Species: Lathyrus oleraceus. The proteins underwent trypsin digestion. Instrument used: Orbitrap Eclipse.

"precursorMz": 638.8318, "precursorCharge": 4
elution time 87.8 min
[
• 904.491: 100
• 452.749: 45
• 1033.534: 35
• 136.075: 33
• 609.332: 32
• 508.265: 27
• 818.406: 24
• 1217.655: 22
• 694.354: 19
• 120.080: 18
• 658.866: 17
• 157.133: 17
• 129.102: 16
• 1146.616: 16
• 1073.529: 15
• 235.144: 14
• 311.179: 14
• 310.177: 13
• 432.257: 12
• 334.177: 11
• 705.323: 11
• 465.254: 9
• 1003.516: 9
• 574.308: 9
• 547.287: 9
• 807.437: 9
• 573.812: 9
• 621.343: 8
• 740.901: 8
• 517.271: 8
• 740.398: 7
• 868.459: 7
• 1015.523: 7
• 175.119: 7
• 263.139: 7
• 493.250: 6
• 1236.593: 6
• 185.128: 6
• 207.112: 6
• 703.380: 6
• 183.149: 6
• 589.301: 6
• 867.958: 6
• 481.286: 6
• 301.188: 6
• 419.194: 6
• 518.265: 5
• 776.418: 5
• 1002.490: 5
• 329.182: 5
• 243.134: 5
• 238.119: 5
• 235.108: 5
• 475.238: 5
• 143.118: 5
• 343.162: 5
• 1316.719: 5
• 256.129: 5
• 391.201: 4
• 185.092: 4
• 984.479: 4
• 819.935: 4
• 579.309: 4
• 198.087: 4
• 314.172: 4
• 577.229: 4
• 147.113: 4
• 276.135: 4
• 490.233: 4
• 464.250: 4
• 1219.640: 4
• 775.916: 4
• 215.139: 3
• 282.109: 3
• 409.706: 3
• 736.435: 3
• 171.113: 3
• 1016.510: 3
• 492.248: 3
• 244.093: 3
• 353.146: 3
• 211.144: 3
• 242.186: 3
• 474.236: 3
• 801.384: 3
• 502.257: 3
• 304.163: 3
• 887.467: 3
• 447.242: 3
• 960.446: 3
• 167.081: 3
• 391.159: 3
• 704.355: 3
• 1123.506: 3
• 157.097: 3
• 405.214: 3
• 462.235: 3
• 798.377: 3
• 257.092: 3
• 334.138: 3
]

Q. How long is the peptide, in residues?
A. 22 residues in total.

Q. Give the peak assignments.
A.
y1 +R	175.119
y2 +E	304.163
y3 +K	432.257
y4 +D	547.287
y5 +F	694.354
y6 +L	807.437
y7 +P	904.491
y7(2+)	452.749
y8 +E	1033.534
y8(2+)	517.271
y9 +I	1146.616
y9(2+)	573.812
y10 +A	1217.655
y10(2+)	609.332
y11 +V	1316.719
y11(2+)	658.866
y12(2+) +Y	740.398
y13(2+) +A	775.916
y15(2+) +PS	867.958
b2 +IK	242.186
b6	703.380
b7 +D	818.406
b7(2+)	409.706
b9 +PS	1002.490
b10 +A	1073.529
b11 +Y	1236.593
b18(2+)	1003.516
y7-NH3	887.467
y8-H2O	1015.523
y8-NH3	1016.510
y8-H2O(2+)	508.265
b7-NH3	801.384
b9-H2O	984.479
int. VA-CO	143.118
int. PS-CO	157.097
int. AI-CO	157.133
int. PS-H2O	167.081
int. VA	171.113
int. PL-CO	183.149
int. PS	185.092
int. AI	185.128
int. AY-CO	207.112
int. PL	211.144
int. IE-CO	215.139
int. AY	235.108
int. YV-CO	235.144
int. PSA-H2O	238.119
int. IE	243.134
int. QD	244.093
int. PSA	256.129
int. YV	263.139
int. FQ	276.135
int. AIE	314.172
int. DAF	334.138
int. AYV	334.177
int. FQD	391.159
int. FDK	391.201
int. AYVA	405.214
int. PSAY	419.194
int. KDAF	462.235
int. PSAYV	518.265
int. PSAYVA	589.301
immonium F	120.080
immonium Y	136.075
y9(2+)+i	574.308
y12(2+)+i	740.901
y13(2+)+i	776.418
y15(2+)+i	868.459

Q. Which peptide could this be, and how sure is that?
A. IKDAFQDPSAYVAIEPLFDKER, 0.99

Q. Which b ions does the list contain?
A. b2, b6, b7, b9, b10, b11 and b18.